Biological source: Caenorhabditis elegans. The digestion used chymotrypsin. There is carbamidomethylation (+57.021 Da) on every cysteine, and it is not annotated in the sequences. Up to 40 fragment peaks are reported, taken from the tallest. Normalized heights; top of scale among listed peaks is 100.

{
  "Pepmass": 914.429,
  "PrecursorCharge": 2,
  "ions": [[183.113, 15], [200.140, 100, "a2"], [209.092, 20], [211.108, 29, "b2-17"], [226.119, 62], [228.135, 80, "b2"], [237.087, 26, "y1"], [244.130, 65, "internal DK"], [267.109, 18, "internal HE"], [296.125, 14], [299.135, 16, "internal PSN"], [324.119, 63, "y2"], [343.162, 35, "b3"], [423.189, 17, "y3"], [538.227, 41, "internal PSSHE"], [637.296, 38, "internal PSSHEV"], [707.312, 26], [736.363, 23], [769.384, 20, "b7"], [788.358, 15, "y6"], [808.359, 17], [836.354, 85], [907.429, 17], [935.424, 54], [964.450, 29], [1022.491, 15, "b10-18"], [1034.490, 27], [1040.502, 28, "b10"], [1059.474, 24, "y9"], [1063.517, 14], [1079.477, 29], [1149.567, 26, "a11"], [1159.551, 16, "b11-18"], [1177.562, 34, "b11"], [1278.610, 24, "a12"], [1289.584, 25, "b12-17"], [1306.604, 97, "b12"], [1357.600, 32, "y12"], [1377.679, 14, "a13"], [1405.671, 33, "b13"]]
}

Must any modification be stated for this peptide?
Yes. What should be reported: dioxidation on W16.

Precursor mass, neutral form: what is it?
1826.843 Da, i.e. (m/z − 1.00728) × 2.

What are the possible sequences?
NLDKPSNPSSHEVVSW(+31.99) (confidence 0.90)

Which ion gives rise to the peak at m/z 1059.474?
The peak at m/z 1059.474 comes from y9, that is, the last 9 residues (PSSHEVVSW), charge 1+.

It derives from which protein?
Putative H/ACA ribonucleoprotein complex subunit 4 (dkc-1, O17919), residues 81 to 96.